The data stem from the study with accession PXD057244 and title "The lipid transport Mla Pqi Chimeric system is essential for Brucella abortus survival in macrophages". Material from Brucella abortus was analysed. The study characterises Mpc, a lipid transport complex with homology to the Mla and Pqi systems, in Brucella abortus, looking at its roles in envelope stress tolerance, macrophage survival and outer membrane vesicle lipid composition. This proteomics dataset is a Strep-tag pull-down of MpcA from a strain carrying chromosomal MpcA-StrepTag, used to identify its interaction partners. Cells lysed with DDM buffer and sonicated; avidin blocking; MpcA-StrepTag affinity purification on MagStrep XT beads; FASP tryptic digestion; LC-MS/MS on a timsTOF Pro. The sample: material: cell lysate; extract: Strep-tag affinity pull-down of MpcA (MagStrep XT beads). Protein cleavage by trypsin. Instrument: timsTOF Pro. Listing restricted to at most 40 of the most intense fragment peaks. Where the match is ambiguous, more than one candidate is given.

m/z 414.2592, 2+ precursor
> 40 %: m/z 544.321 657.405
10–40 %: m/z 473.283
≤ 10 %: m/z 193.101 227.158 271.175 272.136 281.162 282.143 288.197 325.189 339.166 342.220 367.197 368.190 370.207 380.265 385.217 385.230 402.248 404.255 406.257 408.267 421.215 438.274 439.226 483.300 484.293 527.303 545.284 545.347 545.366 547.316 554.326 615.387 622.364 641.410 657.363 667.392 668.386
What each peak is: y5 at 544.321; y6 at 657.405; y4 at 473.283; y3 at 402.248; y5-NH3 at 527.303; y2-NH3 at 271.175; int LAAN at 370.207; y3-NH3 at 385.217; b5-H2O at 408.267
Interpretation: GILAANLR
Confidence: confident, 99%
Modified residues: none
Monoisotopic mass: 826.5025 Da
Precursor error: +1.6 ppm
Share of listed intensity explained: 79%
Cleavages seen: 4 of 7
Source protein: Beta-ketoacyl-[acyl-carrier-protein] synthase III (fabH, Q57DX4)
Neutral mass: 826.504 Da
Residues whose order the peaks leave open: G1-I2, N6-R8